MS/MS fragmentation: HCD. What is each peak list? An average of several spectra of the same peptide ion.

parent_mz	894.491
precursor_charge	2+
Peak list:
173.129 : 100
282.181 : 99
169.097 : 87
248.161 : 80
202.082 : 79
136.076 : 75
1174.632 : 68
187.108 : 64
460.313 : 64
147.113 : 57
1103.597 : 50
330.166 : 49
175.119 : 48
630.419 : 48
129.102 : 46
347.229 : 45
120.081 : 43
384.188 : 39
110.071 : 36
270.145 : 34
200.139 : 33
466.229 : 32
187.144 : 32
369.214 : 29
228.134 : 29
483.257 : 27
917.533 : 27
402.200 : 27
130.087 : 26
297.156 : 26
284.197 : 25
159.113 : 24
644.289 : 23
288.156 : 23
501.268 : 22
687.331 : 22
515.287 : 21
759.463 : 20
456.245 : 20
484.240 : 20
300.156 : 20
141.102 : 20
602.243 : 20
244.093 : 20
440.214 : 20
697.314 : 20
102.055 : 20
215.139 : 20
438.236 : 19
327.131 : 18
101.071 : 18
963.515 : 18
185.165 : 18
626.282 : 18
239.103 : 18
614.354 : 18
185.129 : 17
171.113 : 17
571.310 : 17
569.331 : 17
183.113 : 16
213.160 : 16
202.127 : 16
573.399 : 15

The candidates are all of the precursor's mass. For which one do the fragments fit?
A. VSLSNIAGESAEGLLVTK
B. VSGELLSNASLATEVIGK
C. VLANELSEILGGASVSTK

Result: A, VSLSNIAGESAEGLLVTK. Matched b and y ions per candidate: 13 for A, 3 for B and 4 for C.

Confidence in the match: 99%
Marked peaks: E immonium = 102.055, y1-H2O = 129.102, y1-NH3 = 130.087, y1 = 147.113, a2 = 159.113, b2-H2O = 169.097, int. GL = 171.113, int. IA = 185.129, int. LV-CO = 185.165, b2 = 187.108, int. NI-CO = 200.139, int. SN = 202.082, int. LV = 213.160, int. NI = 228.134, y2 = 248.161, int. SLS-H2O = 270.145, b3-H2O = 282.181, int. GLL = 284.197, int. SLS = 288.156, int. EGL = 300.156, y3 = 347.229, b4-H2O = 369.214, int. SLSN = 402.200, y4 = 460.313, b5-H2O = 483.257, b5-NH3 = 484.240, b5 = 501.268, y5 = 573.399, b6 = 614.354, y6 = 630.419, y7 = 759.463, y9 = 917.533, y11 = 1103.597, y12 = 1174.632